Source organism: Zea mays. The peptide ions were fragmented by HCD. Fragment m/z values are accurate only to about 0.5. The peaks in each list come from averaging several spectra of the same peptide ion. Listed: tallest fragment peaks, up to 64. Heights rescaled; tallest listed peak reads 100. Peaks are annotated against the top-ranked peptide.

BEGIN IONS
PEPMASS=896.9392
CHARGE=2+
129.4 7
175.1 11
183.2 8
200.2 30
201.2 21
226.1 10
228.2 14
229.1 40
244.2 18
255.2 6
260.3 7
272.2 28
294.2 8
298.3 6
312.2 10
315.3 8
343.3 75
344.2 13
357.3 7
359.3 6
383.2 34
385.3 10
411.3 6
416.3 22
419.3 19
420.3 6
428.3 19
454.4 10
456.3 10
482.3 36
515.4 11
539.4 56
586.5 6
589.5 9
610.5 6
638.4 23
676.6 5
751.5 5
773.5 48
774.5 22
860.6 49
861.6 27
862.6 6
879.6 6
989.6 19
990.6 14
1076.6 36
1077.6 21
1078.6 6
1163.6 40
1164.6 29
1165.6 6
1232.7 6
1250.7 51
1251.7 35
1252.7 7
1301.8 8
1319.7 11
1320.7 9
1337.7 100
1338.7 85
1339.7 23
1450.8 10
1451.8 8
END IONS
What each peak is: 175.1: y1 +R, 272.2: y2 +P, 419.3: y3 +F, 589.5: y5 +GL, 676.6: y6 +S, 773.5: y7 +P, 860.6: y8 +S, 989.6: y9 +E, 1076.6: y10 +S, 1163.6: y11 +S, 1250.7: y12 +S, 1337.7: y13 +S, 1450.8: y14 +I, 229.1: b2 +VE, 343.3: b3 +N, 456.3: b4 +I, 255.2: y2-NH3, 1232.7: y12-H2O, 1319.7: y13-H2O, 315.3: a3, 428.3: a4, 515.4: a5 or y4-NH3, 420.3: y3 isotope, 774.5: y7 isotope, 861.6: y8 isotope, 990.6: y9 isotope, 1077.6: y10 isotope, 1164.6: y11 isotope, 1251.7: y12 isotope, 1338.7: y13 isotope, 1451.8: y14 isotope
Leading candidate: VENISSSSESPSGLFPR
ID confidence: confident
Elemental formula: C76H121N21O29 | Stretches of unproven order: V1-E2, G13-L14